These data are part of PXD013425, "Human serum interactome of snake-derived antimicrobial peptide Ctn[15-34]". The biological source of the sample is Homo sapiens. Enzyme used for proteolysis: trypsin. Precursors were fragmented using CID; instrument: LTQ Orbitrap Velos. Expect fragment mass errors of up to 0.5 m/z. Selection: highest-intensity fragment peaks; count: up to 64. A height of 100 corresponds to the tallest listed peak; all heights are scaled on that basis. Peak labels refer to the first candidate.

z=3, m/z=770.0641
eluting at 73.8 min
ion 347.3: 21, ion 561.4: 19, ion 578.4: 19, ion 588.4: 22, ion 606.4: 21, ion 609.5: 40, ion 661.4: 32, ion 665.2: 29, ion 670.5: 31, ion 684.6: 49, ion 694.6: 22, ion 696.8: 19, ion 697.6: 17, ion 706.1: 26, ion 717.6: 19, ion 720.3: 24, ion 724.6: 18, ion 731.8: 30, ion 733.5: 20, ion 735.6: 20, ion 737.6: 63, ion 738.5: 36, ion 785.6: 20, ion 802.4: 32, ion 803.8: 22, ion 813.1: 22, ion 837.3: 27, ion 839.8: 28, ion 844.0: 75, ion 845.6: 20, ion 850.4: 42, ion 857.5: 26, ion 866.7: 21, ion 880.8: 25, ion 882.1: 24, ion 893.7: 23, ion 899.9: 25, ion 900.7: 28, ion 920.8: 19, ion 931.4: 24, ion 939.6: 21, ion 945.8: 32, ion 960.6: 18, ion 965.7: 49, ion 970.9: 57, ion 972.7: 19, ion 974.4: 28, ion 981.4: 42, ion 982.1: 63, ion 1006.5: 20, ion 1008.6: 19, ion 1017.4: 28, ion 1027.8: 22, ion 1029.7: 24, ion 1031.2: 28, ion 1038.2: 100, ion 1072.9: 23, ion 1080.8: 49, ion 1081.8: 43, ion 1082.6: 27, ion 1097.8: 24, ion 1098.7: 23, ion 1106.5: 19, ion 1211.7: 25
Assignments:
b18++ 1038.2
y6 737.6
y8 965.7
y9 1080.8
b6 684.6
b15++ 850.4
b17++ 981.4
y5 609.5
y6 isotope 738.5
y11++ 670.5
y12++ 706.1
y10 1211.7
b10 1097.8
y14++ 813.1
y3 347.3
b7 785.6
b17-H2O++ 972.7
Candidate: TQLVLETLAQMDDLQDFLSK
Estimated confidence: confident, 99%
Runners-up: none found
Modifications: none; Species: Homo sapiens; Observed mass: 2307.170 Da; Peptide ends: one end was not made by the enzyme